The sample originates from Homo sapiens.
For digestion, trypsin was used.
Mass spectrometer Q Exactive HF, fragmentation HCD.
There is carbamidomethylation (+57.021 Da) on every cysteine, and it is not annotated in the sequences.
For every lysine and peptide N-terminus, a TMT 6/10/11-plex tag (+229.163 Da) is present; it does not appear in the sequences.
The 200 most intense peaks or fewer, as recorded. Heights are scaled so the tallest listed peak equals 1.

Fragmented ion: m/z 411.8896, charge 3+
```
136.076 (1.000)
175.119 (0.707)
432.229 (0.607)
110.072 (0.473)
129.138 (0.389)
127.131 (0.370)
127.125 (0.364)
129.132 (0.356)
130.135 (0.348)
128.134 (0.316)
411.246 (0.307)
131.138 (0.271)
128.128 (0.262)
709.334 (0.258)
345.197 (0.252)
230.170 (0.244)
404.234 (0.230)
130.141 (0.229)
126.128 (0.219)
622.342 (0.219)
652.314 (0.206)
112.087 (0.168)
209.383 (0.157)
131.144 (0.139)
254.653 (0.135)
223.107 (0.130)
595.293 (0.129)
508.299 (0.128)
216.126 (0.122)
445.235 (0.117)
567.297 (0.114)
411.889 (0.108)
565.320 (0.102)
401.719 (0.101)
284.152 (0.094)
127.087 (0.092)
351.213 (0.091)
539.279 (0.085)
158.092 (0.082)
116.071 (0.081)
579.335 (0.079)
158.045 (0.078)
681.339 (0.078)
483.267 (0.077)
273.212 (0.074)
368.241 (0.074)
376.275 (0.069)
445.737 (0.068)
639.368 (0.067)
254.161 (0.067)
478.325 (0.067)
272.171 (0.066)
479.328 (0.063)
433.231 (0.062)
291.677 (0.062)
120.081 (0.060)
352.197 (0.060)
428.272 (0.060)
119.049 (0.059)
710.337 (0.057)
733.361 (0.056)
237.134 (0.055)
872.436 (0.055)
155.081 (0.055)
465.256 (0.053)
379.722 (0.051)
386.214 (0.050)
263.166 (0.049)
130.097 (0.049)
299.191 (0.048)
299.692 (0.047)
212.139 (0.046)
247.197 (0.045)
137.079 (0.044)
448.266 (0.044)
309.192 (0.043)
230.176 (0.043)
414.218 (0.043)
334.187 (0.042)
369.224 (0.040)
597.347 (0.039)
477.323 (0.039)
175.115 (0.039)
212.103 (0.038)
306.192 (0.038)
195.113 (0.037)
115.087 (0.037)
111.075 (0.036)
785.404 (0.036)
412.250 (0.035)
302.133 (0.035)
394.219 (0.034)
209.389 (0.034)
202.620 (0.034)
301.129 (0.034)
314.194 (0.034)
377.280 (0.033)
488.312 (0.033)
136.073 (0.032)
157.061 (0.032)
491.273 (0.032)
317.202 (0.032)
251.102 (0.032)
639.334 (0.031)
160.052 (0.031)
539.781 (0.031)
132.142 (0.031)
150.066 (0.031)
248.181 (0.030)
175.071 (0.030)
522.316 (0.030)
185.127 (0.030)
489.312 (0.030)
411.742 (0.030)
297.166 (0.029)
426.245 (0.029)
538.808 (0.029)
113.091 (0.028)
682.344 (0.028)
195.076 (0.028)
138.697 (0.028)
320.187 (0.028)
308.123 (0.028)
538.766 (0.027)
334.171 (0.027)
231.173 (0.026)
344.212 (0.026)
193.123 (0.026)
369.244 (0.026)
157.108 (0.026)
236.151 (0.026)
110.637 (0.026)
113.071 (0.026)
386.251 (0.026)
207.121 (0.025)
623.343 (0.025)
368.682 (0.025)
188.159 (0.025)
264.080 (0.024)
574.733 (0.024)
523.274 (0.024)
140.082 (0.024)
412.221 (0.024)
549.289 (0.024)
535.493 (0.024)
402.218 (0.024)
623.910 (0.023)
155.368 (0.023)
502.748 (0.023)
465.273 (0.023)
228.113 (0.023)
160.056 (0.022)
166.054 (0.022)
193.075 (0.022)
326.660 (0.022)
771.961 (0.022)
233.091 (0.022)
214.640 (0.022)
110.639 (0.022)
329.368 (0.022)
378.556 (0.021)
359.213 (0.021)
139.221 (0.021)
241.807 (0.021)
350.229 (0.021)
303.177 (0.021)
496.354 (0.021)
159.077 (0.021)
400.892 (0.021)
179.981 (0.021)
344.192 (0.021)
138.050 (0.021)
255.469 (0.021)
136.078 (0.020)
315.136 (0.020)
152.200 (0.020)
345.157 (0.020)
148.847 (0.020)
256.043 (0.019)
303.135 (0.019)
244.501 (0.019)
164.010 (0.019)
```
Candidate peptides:
1) DSYGGPPRR (secure, 99%)
PTMs: only the fixed ones | Elemental formula: C50[13C]4H85N16[15N]O16 | Calculated mass: 1232.6465 Da | Explained intensity: 66% | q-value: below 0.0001 | Order not fixed by the main ion series: P7-R8
Assigned peaks:
Imm-R-NH3 112.087
Imm-R-NH3 isotope 113.091
reporter ion 126.128
int(GP-CO) 127.087
reporter ion 127.125
reporter ion 127.131
reporter ion 128.128
reporter ion 128.134
reporter ion 129.132
reporter ion 129.138
reporter ion 130.135
reporter ion 130.141
reporter ion 131.138
reporter ion 131.144
reporter ion isotope 132.142
Imm-Y 136.076
Imm-Y isotope 137.079
int(GP) 155.081
y1-H2O+ 157.108
y1-NH3+ 158.092
y1+ 175.119
int(PP) 195.113
int(GGP) 212.103
y3++ 214.640
int(SY-CO) 223.107
cleaved tag 230.170
cleaved tag isotope 231.173
int(SY-H2O) 233.091
int(SY) 251.102
int(PR) 254.161
y4-NH3++ 254.653
y4++ 263.166
y5++ 291.677
int(SYG) 308.123
y2-NH3+ 314.194
a1+ 317.202
y6++ 320.187
b1+ 345.197
int(PPR) 351.213
y7++ 401.719
y7++ isotope 402.218
a2+ 404.234
p+++ 411.889
p+++ isotope 412.221
b2-H2O+ 414.218
y3+ 428.272
b2+ 432.229
b2+ isotope 433.231
y8++ 445.235
y8++ isotope 445.737
y4-NH3+ 508.299
y5-NH3+ 565.320
a3+ 567.297
b3+ 595.293
y6-NH3+ 622.342
y6-NH3+ isotope 623.343
y6+ 639.368
b4+ 652.314
a5+ 681.339
a5+ isotope 682.344
b5+ 709.334
b5+ isotope 710.337
y7-NH3+ 785.404
y8-NH3+ 872.436